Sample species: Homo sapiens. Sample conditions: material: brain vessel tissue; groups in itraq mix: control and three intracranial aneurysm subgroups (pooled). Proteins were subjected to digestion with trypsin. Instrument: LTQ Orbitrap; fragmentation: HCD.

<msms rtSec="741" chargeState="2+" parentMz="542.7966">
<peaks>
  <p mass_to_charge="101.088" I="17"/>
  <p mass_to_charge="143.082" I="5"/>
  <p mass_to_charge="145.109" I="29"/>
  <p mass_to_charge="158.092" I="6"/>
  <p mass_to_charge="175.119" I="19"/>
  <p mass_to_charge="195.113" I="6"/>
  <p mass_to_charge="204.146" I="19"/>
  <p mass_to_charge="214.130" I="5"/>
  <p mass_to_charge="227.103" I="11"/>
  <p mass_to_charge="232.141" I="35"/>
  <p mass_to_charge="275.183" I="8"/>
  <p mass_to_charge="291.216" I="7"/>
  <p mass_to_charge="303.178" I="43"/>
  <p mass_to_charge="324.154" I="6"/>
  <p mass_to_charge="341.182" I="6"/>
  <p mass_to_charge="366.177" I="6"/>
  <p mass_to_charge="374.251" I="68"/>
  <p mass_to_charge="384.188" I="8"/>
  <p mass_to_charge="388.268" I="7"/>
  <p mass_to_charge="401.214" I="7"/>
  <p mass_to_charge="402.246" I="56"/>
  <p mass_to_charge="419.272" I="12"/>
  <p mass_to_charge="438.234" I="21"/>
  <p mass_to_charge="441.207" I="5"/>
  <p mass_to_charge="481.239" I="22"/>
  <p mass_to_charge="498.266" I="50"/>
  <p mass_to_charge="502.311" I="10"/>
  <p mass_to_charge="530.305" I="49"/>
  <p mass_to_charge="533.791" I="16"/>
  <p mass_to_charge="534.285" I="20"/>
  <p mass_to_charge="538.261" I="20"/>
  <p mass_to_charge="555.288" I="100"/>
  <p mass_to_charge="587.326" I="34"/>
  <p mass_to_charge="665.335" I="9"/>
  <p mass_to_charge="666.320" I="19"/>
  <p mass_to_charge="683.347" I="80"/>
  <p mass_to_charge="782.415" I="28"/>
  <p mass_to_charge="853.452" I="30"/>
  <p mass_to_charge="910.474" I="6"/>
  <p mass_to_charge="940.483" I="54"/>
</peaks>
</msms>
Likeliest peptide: (itraq4)-SAVQGPPER, 99%
Formula: C43[13C]3H77N14[15N]O15
Backbone bonds with an ion: 7 of 8
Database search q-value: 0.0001
Observed mass: 1083.579 Da
Ion assignments: y1 +R 175.119, y3 +PE 401.214, y4 +P 498.266, y5 +G 555.288, y6 +Q 683.347, y7 +V 782.415, y8 +A 853.452, b1 +(itraq4)-S 232.141, b2 +A 303.178, b3 +V 402.246, b4 +Q 530.305, b5 +G 587.326, b8 +PPE 910.474, y1-NH3 158.092, y3-NH3 384.188, y4-NH3 481.239, y5-NH3 538.261, y6-H2O 665.335, y6-NH3 666.320, a1 204.146, a2 275.183, a3 374.251, a4 502.311, precursor-H2O²⁺ 533.791, precursor-NH3²⁺ 534.285, PP internal 195.113, PE internal 227.103, PPE internal 324.154, whole tag 145.109